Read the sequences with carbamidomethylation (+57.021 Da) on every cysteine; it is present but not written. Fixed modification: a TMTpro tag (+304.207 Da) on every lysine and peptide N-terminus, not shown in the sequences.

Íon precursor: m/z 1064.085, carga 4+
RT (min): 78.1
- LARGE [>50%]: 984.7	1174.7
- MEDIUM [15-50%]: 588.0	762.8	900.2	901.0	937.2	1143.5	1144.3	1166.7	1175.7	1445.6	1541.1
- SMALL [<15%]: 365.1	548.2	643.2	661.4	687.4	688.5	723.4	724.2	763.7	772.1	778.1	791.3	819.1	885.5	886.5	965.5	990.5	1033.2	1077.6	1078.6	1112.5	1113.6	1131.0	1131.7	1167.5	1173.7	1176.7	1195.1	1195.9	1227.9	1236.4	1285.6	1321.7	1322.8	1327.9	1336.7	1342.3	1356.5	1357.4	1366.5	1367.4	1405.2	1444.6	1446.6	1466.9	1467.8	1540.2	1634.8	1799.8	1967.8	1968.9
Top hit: KCCVECPPCPAPPVAGPSVFLFPPKPK
Match confidence: 0.99
Elemental formula: C170[13C]28H314N38[15N]8O47S4; Matched intensity: 75%; Bonds covered: 13 of 26; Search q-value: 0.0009
Peaks accounted for: y2 at 548.2, y5++ at 588.0, b5++ at 643.2, y6++ at 661.4, b6++ at 723.4, y16+++ or b7-H2O++ at 762.8, b7++ at 772.1, b9++ at 900.2, y21+++ at 937.2, b11++ at 984.7, y4 at 1077.6, y4 isotope at 1078.6, b14++ at 1131.0, y16++ at 1143.5, b15++ at 1166.7, y5 at 1174.7, y5 isotope at 1175.7, b16++ at 1195.1, y18++ at 1227.9, b5 at 1285.6, y6 at 1321.7, y6 isotope at 1322.8, b19++ at 1336.7, y20++ at 1356.5, y21++ at 1405.2, b6 at 1445.6, b6 isotope at 1446.6, b21++ at 1466.9, b22++ or y23-H2O++ at 1540.2, y23-NH3++ at 1541.1, b9 at 1799.8, b11 at 1967.8, b11 isotope at 1968.9

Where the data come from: Organism: Homo sapiens. FASP tryptic digestion, TMTpro 16-plex or TMT 10-plex labelling, basic reversed-phase prefractionation into 10 concatenated fractions, nanoLC on C18 Orbitrap Fusion Lumos, data-dependent SPS-MS3 reporter quantitation. The digesting enzyme was trypsin. Acquisition details: instrument Orbitrap Fusion Lumos, fragmentation CID. Fragments were measured at unit resolution, so match them within 0.5 m/z.